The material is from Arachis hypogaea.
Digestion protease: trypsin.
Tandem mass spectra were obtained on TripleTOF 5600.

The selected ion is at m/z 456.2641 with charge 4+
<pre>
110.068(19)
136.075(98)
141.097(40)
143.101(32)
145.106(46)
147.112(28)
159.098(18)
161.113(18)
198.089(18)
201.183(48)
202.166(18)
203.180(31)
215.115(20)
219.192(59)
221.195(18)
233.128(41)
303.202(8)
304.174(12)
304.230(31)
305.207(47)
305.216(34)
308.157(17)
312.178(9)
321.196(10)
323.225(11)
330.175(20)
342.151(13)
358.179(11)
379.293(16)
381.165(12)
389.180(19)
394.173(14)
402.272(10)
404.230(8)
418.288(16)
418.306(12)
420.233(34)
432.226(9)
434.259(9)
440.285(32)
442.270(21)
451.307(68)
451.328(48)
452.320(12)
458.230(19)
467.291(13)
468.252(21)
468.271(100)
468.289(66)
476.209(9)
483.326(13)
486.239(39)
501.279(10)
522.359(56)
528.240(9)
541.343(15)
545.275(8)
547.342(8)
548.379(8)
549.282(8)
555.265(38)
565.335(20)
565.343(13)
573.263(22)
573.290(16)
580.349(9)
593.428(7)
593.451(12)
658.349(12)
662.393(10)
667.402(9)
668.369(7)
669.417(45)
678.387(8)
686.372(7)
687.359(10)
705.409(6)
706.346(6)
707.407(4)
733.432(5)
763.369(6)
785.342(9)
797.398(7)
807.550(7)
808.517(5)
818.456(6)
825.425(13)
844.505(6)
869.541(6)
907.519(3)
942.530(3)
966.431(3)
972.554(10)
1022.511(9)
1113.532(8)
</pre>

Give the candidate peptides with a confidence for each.
[iTRAQ8plex]-YPPYQSIFAK[iTRAQ8plex]
Estimated confidence: 0.99

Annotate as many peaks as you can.
136.075 -> imm(Y); 305.216 -> tag ion; 440.285 -> a1; 468.271 -> b1; 522.359 -> y2; 565.335 -> b2; 662.393 -> b3; 669.417 -> y3; 869.541 -> y5; 1022.511 -> b6-H2O

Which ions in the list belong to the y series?
y2, y3 and y5.

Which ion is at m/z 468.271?
m/z 468.271 represents b1, namely the first residue (Y), charge 1+.

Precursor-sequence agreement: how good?
Against the calculated m/z of 456.2644, the error is -0.7 ppm.

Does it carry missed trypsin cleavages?
Zero missed sites.